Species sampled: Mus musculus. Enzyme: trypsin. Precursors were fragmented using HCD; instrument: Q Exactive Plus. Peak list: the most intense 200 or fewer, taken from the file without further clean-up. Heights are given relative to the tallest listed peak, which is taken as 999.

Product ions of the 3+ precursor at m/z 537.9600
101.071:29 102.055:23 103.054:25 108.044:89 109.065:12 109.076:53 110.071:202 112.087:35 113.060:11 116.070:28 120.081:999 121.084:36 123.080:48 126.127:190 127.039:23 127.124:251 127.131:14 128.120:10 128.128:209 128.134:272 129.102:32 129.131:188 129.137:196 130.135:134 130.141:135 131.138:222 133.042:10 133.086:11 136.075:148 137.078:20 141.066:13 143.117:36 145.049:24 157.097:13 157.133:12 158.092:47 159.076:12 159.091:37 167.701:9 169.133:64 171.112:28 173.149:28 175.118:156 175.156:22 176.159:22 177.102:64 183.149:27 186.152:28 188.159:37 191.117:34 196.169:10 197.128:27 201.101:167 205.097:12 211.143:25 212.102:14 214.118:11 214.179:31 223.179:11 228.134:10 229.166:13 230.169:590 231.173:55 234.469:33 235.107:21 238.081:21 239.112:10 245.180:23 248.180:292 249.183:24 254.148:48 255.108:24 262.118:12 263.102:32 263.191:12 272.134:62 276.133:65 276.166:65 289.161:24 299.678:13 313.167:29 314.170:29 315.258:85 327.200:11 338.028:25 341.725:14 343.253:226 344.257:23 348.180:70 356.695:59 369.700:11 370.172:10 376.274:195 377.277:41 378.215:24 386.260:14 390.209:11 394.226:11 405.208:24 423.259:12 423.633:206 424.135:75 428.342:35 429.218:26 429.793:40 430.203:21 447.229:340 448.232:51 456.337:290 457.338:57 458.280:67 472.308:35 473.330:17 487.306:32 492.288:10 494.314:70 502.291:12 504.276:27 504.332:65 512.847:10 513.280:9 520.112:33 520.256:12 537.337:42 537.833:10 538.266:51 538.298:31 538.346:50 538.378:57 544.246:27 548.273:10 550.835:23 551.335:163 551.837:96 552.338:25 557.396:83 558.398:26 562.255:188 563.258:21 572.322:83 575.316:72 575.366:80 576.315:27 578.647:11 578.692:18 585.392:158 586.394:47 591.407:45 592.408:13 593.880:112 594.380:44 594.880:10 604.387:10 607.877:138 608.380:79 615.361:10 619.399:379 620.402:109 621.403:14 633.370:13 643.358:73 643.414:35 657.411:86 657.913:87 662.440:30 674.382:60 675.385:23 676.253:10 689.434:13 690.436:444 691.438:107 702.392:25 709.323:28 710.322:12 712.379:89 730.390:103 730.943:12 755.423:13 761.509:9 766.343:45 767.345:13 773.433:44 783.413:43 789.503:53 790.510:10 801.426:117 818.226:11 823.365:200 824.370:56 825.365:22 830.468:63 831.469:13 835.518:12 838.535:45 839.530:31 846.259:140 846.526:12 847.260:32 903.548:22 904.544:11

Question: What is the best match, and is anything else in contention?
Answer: (tmt)-LLYAVGGFDGTNR, probability 0.99

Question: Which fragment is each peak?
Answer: 175.118 y1, 289.161 y2, 390.209 y3, 447.229 y4, 562.255 y5, 709.323 y6, 766.343 y7, 823.365 y8, 343.253 b1, 456.337 b2, 619.399 b3, 690.436 b4, 789.503 b5, 846.526 b6, 903.548 b7, 158.092 y1-NH3, 272.134 y2-NH3, 429.218 y4-H2O, 430.203 y4-NH3, 544.246 y5-H2O, 315.258 a1, 428.342 a2, 591.407 a3, 662.440 a4, 761.509 a5, 129.102 int. VG-CO, 141.066 int. GT-H2O, 143.117 int. AV-CO, 157.097 int. VG, 159.076 int. GT, 171.112 int. AV, 177.102 int. GF-CO, 205.097 int. GF, 214.118 int. VGG, 228.134 int. AVG, 235.107 int. YA, 262.118 int. GGF, 263.102 int. FD, 112.087 imm(R-NH3), 120.081 imm(F), 136.075 imm(Y), 230.169 intact tag, 126.127 reporter ion, 127.124 reporter ion, 127.131 reporter ion, 128.128 reporter ion, 128.134 reporter ion, 129.131 reporter ion, 129.137 reporter ion, 130.135 reporter ion, 130.141 reporter ion, 131.138 reporter ion, 121.084 imm(F) isotope, 137.078 imm(Y) isotope, 231.173 intact tag isotope, 344.257 b1 isotope, 448.232 y4 isotope, 457.338 b2 isotope, 563.258 y5 isotope, 592.408 a3 isotope, 620.402 b3 isotope, 621.403 b3 2nd isotope, 691.438 b4 isotope, 710.322 y6 isotope, 767.345 y7 isotope, 790.510 b5 isotope, 824.370 y8 isotope, 904.544 b7 isotope

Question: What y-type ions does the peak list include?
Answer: y1, y2, y3, y4, y5, y6, y7 and y8.